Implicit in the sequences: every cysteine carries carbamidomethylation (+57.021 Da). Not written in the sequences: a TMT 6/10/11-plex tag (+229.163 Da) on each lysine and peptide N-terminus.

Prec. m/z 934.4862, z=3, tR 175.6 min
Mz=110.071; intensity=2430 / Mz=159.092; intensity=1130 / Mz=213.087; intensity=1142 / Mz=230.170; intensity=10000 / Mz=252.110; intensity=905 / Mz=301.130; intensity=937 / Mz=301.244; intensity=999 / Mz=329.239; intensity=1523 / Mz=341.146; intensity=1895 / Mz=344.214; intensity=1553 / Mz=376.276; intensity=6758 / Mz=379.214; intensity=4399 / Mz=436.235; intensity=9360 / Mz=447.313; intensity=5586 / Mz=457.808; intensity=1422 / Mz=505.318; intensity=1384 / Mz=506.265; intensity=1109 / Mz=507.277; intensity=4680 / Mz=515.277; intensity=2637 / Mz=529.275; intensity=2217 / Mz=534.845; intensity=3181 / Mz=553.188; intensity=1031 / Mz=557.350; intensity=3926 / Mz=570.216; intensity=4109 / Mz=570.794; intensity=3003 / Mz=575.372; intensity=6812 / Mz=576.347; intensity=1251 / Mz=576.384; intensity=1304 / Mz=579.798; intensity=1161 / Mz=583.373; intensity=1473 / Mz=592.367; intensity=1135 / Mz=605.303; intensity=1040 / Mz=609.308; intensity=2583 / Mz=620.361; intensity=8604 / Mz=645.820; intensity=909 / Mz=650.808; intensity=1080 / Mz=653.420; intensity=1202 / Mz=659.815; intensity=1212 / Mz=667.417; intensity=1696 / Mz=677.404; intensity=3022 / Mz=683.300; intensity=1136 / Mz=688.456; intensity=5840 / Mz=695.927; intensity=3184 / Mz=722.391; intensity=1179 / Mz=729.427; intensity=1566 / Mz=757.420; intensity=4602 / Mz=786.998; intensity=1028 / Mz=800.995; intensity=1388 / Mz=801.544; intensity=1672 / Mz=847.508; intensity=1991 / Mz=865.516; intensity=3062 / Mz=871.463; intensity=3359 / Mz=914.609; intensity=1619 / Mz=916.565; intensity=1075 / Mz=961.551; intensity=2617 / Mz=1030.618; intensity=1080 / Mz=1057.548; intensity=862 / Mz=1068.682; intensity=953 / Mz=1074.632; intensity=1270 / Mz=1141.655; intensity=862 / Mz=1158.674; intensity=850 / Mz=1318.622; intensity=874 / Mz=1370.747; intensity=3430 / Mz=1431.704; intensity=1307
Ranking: {"NYLHNWTCLPDQNDIIQAK": "99%"}
PTMs: only the fixed ones
Mass error: -0.2 ppm
Explained intensity: 69%
Cleavages seen: 17 of 18
Protein match: Nebulin (Neb, A0A571BF58)
Organism: Mus musculus
Precursor neutral mass: 2800.437 Da
Residues whose order the peaks leave open: P10-D11
Identified fragments: 230.170 = intact tag, 436.235 = b5^2, 620.361 = b3, 575.372 = y3, 376.276 = y1, 688.456 = y4, 447.313 = y2, 507.277 = b2, 757.420 = b4, 379.214 = b4^2, 570.216 = internal PDQND, 1370.747 = y10, 871.463 = b5, 570.794 = b7-H2O^2, 110.071 = Imm-H, 529.275 = b6^2, 341.146 = internal PDQ, 801.544 = y5, 729.427 = a4, 344.214 = b1, 1431.704 = b9, 576.384 = y3 isotope, 659.815 = b8^2, 579.798 = b7^2, 213.087 = internal PD, 683.300 = internal PDQNDI, 592.367 = a3, 159.092 = Imm-W, 1030.618 = y7, 650.808 = b8-H2O^2, 916.565 = y6, 301.130 = internal NW, 252.110 = internal HN, 1318.622 = b8, 1057.548 = b6, 1158.674 = y8
Further peaks fit a co-eluting peptide: VLDKPGPPAGPLEINGLTAEK/3 at m/z 935.22, with 505.318 = y2, 557.350 = b3, 677.404 = y4, 847.508 = y6, 914.609 = b4, 961.551 = y7, 1068.682 = b6, 1074.632 = y8

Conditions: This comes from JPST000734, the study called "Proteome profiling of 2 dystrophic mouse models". Biological source: Mus musculus. Proteome profiling of tibialis anterior muscle from wild-type C57BL/6 mice and two dystrophin-deficient Duchenne muscular dystrophy models (mdx and mdx52) at three ages, with three mice per group. Each age was analysed as one TMT10 set containing all three genotypes, then fractionated by peptide isoelectric focusing. Conditions of this sample: strain: C57BL/6 background; material: tibialis anterior muscle; health: mixed: healthy and Duchenne muscular dystrophy models; time: 16 weeks of age; multiplexed genotypes: wild type, mdx, mdx52 (3 mice each). The digestion used trypsin. Measured on Q Exactive (HCD).